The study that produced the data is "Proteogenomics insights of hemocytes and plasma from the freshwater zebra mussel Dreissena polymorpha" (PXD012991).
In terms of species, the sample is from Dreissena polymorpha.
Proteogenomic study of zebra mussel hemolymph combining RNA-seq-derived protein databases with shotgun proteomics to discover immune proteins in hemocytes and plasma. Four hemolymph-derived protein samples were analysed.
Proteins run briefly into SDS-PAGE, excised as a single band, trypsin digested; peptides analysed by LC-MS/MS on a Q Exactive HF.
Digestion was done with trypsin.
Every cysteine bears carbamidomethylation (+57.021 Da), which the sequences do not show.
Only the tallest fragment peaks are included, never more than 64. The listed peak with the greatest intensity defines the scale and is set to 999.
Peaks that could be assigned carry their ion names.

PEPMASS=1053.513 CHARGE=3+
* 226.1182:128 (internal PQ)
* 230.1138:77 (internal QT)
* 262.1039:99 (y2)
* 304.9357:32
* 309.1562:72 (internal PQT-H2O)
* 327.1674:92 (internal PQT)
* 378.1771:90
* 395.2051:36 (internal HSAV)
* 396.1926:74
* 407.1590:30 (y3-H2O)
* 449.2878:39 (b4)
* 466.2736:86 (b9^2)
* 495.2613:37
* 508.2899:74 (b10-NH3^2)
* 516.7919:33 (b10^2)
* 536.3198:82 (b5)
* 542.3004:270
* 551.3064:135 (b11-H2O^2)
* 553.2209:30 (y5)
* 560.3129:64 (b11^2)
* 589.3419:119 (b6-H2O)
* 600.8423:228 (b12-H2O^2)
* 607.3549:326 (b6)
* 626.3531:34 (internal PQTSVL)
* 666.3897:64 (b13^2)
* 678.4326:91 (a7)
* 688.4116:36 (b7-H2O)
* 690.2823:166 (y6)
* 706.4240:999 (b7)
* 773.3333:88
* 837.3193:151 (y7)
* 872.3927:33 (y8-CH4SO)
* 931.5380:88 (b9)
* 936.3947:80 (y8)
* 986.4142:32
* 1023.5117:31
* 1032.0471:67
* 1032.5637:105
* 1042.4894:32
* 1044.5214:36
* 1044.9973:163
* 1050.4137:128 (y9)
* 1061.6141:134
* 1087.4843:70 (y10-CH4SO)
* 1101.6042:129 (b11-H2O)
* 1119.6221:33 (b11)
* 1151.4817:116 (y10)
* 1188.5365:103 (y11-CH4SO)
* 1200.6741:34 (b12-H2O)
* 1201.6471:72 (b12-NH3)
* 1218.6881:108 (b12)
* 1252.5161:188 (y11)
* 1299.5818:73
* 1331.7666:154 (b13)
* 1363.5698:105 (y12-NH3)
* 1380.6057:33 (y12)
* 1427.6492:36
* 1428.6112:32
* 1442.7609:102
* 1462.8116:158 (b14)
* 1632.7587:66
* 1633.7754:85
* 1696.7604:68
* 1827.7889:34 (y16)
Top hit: VVIHSAVPQTSVLMSTQQTTNVM(ox)HAGYDQ
Posterior probability: 0.50
Competing matches: VVIHSAVPQTSVIMSTQQTTNVM(ox)HAGYDQ (0.50)
The sequence fits with Ile and with Leu.
Precursor neutral mass: 3157.517 Da